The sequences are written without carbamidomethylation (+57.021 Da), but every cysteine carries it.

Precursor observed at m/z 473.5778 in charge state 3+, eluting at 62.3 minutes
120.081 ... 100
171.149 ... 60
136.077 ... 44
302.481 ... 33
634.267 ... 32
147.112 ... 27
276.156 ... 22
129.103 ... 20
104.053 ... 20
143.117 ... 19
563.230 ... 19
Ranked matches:
#1 VVMTALGLADGDEK, 90%
Mods: none; Elemental formula: C60H103N15O22S; Explained intensity: 50%; Bonds covered: 4 of 13; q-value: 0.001; Precursor neutral mass: 1417.712 Da; Order not fixed by the main ion series: V1-L8, D10-D12
Fragment assignments: 147.112 (y1) | 276.156 (y2) | 563.230 (y5) | 634.267 (y6) | 129.103 (y1-H2O) | 171.149 (a2) | 104.053 (immonium M)

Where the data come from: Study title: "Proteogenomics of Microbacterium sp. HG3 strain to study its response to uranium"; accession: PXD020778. The sample derives from Microbacterium sp. Experimental condition: strain: HG3. Proteolytic enzyme: trypsin. Note that the instrument was Q Exactive HF.